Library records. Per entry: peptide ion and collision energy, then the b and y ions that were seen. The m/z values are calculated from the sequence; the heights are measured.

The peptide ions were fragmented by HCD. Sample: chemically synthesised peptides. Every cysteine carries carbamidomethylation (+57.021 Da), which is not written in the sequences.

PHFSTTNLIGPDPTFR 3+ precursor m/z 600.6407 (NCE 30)
175.119 (rel. int. 573) [y_1]
235.119 (rel. int. 820) [b_2]
260.648 (rel. int. 370) [y_4^2]
366.687 (rel. int. 1941) [y_6^2]
393.182 (rel. int. 990) [b_7^2]
395.198 (rel. int. 1235) [y_7^2]
449.725 (rel. int. 713) [b_8^2]
469.219 (rel. int. 407) [b_4]
520.288 (rel. int. 7509) [y_4]
635.315 (rel. int. 1038) [y_5]
671.315 (rel. int. 312) [b_6]
732.367 (rel. int. 3112) [y_6]
785.358 (rel. int. 4802) [b_7]
789.389 (rel. int. 9999) [y_7]
813.402 (rel. int. 557) [b_15^2]
851.931 (rel. int. 272) [y_15^2]
898.442 (rel. int. 3774) [b_8]
902.473 (rel. int. 1947) [y_8]
1011.526 (rel. int. 615) [b_9]
1068.547 (rel. int. 581) [b_10]

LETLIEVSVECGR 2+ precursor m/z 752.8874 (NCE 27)
175.119 (rel. int. 457) [y_1]
232.140 (rel. int. 352) [y_2]
243.134 (rel. int. 2956) [b_2]
344.182 (rel. int. 3210) [b_3]
392.171 (rel. int. 856) [y_3]
457.266 (rel. int. 2986) [b_4]
521.214 (rel. int. 1808) [y_4]
524.758 (rel. int. 163) [y_9^2]
570.350 (rel. int. 870) [b_5]
620.282 (rel. int. 1753) [y_5]
631.824 (rel. int. 102) [y_11^2]
699.392 (rel. int. 724) [b_6]
707.314 (rel. int. 6796) [y_6]
798.461 (rel. int. 412) [b_7]
806.383 (rel. int. 4516) [y_7]
885.493 (rel. int. 177) [b_8]
935.425 (rel. int. 9999) [y_8]
984.561 (rel. int. 114) [b_9]
1048.509 (rel. int. 6279) [y_9]
1161.593 (rel. int. 1422) [y_10]
1262.641 (rel. int. 1947) [y_11]
1391.683 (rel. int. 151) [y_12]

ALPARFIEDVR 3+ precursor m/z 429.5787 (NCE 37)
175.119 (rel. int. 2014) [y_1]
185.128 (rel. int. 599) [b_2]
195.111 (rel. int. 24) [y_3^2]
274.187 (rel. int. 9999) [y_2]
389.214 (rel. int. 411) [y_3]
467.759 (rel. int. 117) [y_7^2]
503.277 (rel. int. 952) [y_8^2]
518.257 (rel. int. 389) [y_4]
551.804 (rel. int. 868) [y_9^2]
631.341 (rel. int. 249) [y_5]
778.409 (rel. int. 543) [y_6]

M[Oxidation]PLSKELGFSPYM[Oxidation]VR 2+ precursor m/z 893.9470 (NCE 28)
175.119 (rel. int. 7172) [y_1]
245.095 (rel. int. 4423) [b_2]
358.180 (rel. int. 5517) [b_3]
445.212 (rel. int. 5663) [b_4]
681.339 (rel. int. 6767) [y_5]
702.349 (rel. int. 5844) [b_6]
715.361 (rel. int. 6703) [y_12^2]
768.371 (rel. int. 9027) [y_6]
815.433 (rel. int. 4978) [b_7]
915.439 (rel. int. 4633) [y_7]
972.461 (rel. int. 9999) [y_8]
1085.545 (rel. int. 5683) [y_9]
1214.587 (rel. int. 7031) [y_10]
1342.682 (rel. int. 5092) [y_11]
1429.714 (rel. int. 6039) [y_12]

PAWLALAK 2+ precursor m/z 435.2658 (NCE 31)
147.113 (rel. int. 4101) [y_1]
169.097 (rel. int. 6196) [b_2]
218.150 (rel. int. 2424) [y_2]
331.234 (rel. int. 1877) [y_3]
355.176 (rel. int. 2474) [b_3]
402.271 (rel. int. 3664) [y_4]
468.261 (rel. int. 1350) [b_4]
515.355 (rel. int. 4177) [y_5]
539.298 (rel. int. 2651) [b_5]
652.382 (rel. int. 513) [b_6]
701.434 (rel. int. 9999) [y_6]
772.472 (rel. int. 8349) [y_7]

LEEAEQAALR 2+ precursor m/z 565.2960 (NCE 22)
175.119 (rel. int. 1147) [y_1]
243.134 (rel. int. 9999) [b_2]
279.672 (rel. int. 78) [y_5^2]
288.203 (rel. int. 1273) [y_2]
359.240 (rel. int. 1617) [y_3]
372.177 (rel. int. 2627) [b_3]
379.711 (rel. int. 90) [y_7^2]
430.277 (rel. int. 2112) [y_4]
443.214 (rel. int. 1565) [b_4]
444.233 (rel. int. 1788) [y_8^2]
508.754 (rel. int. 1142) [y_9^2]
558.336 (rel. int. 2910) [y_5]
572.256 (rel. int. 1057) [b_5]
687.378 (rel. int. 3176) [y_6]
700.315 (rel. int. 552) [b_6]
758.416 (rel. int. 3789) [y_7]
771.352 (rel. int. 539) [b_7]
842.389 (rel. int. 497) [b_8]
887.458 (rel. int. 8720) [y_8]
955.473 (rel. int. 387) [b_9]
1016.501 (rel. int. 832) [y_9]

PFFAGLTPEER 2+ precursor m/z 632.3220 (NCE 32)
175.119 (rel. int. 2614) [y_1]
245.128 (rel. int. 9999) [b_2]
304.162 (rel. int. 1521) [y_2]
392.197 (rel. int. 4201) [b_3]
463.234 (rel. int. 1110) [b_4]
520.255 (rel. int. 1063) [b_5]
530.257 (rel. int. 2707) [y_4]
631.305 (rel. int. 3059) [y_5]
744.389 (rel. int. 1789) [y_6]
801.410 (rel. int. 8236) [y_7]
872.447 (rel. int. 7421) [y_8]
1019.516 (rel. int. 9560) [y_9]
1166.584 (rel. int. 2364) [y_10]